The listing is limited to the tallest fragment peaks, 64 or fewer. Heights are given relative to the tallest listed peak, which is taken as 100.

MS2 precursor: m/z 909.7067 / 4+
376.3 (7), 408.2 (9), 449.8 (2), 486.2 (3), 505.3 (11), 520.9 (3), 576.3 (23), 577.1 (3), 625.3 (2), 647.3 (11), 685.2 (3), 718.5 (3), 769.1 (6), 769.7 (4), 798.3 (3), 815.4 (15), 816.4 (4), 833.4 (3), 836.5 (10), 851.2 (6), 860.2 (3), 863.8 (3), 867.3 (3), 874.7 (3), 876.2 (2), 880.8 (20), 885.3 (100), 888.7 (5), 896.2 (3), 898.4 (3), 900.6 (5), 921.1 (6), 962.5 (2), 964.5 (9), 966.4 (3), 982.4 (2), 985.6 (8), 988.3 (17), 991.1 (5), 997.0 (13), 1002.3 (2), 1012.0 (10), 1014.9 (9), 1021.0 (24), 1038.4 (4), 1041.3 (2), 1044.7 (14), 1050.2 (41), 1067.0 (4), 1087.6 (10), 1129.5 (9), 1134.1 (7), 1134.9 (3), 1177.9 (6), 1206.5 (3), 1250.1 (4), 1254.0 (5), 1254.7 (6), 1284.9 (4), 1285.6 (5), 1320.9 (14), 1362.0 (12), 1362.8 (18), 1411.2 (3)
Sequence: (tmt)-EELQANGSAPAADK(tmt)EEPASGSAAT(ph)PAAAEK(tmt), 0.90 or (tmt)-EELQANGSAPAADK(tmt)EEPASGS(ph)AATPAAAEK(tmt), 0.05
Mods: a TMT 6/10/11-plex tag on the N-terminus, a TMT 6/10/11-plex tag on K14, phosphorylation on T24 and a TMT 6/10/11-plex tag on K30 | Monoisotopic mass: 3634.7972 Da | Matched intensity: 52% | Protein match: Myristoylated alanine-rich C-kinase substrate (Marcks, P26645) | Protein positions: 56-85 | Protein's organism: Mus musculus | Order taken from the database: E1-A9, P10-E15, P17-A18, S19-A23, P25-A26
Fragment ions under the best match:
- 376.3: y1
- 505.3: y2
- 576.3: y3
- 647.3: y4
- 815.4: y6
- 408.2: y6++
- 1254.0: y21++
- 836.5: y21+++
- 1129.5: b9
- 985.6: b15++
- 1050.2: b16++
- 1134.1: b18++
- 1320.9: b23++
- 449.8: y7-H3PO4++
- 520.9: y9-H3PO4++
- 1362.0: b24-H3PO4++ or y24++
- 885.3: precursor-H3PO4++++
- 577.1: y3 isotope
- 816.4: y6 isotope

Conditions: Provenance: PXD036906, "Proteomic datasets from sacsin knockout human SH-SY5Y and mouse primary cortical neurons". This one is from Mus musculus. For digestion, trypsin was used. The method of fragmentation was CID. Fragment m/z values are accurate only to about 0.5.